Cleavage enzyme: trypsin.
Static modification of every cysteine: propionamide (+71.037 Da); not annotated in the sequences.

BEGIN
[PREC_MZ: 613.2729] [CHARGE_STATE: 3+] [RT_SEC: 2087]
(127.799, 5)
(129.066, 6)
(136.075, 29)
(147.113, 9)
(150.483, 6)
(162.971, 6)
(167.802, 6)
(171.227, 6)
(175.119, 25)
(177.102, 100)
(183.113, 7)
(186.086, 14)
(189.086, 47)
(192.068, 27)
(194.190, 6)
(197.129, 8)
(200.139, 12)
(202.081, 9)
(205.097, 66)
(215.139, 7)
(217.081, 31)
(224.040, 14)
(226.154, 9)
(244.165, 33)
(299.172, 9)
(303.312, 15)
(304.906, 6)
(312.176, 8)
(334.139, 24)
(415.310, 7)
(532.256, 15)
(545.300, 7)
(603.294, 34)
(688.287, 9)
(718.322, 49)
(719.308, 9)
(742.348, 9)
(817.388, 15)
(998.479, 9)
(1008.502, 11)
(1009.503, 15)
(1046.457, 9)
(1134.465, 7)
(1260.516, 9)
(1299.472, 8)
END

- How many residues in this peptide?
  Number of residues: 17.

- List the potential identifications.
    GFELNSGSNDVDAGYHR	confident

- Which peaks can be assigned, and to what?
  y1 175.12, y2 312.18, y4 532.26, y5 603.29, y6 718.32, y7 817.39, y9 1046.46, b2 205.10, b3 334.14, y12-NH3 1260.52, b7-NH3 688.29, a2 177.10, int. AG 129.07, int. NS 202.08, immonium Y 136.08

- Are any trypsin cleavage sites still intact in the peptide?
  No, none.

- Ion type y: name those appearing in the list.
  y1, y2, y4, y5, y6, y7 and y9.

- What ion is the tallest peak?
  That's a2 at m/z 177.102, in other words the first 2 residues (GF), charge 1+, minus CO.

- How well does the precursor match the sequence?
  theoretical_mz=613.2748; error=-3.2 ppm.